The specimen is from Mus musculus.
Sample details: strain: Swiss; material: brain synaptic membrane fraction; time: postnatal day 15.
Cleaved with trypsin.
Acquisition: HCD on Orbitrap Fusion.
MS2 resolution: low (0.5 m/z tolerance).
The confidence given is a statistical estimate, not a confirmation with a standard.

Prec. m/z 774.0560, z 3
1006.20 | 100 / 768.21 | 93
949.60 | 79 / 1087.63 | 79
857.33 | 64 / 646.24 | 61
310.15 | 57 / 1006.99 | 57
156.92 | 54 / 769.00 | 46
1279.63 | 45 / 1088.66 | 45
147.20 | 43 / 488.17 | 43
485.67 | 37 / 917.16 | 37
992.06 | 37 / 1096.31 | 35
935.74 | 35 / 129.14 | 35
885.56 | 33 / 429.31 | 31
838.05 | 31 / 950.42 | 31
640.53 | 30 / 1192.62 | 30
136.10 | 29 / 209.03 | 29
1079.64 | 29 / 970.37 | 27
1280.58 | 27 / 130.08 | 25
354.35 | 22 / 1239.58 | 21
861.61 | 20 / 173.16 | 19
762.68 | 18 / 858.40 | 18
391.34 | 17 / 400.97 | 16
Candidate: RESDGTPGGLASLENERQIYK
P(correct): 99%
PTMs: none
Elemental formula: C97H158N30O36
Monoisotopic mass: 2319.1455 Da
Mass error: +0.3 ppm
Protein: Sorbin and SH3 domain-containing protein 1 (Sorbs1, Q62417)
Position in protein: 430-450
Taxon: Mus musculus
Residues the ladder does not order: R1-D4, G5-T6, P7-G8, E14-E16
Identified fragments: 129.14 a1 or y1-H2O | 136.10 immonium Y | 147.20 y1 | 310.15 y2 | 354.35 y5 2+ | 400.97 b8 2+ | 429.31 b9 2+ | 485.67 b10 2+ | 488.17 b4 | 640.53 y10 2+ | 646.24 b6 | 768.21 precursor-H2O 3+ | 838.05 y15 2+ | 857.33 b9 | 858.40 b9 iso1 | 885.56 b17 2+ | 917.16 y17 2+ | 949.60 b18 2+ | 970.37 b10 | 1006.20 b19 2+ | 1079.64 y8 | 1087.63 b20 2+ | 1192.62 y9 | 1279.63 y10 | 1280.58 y10 iso1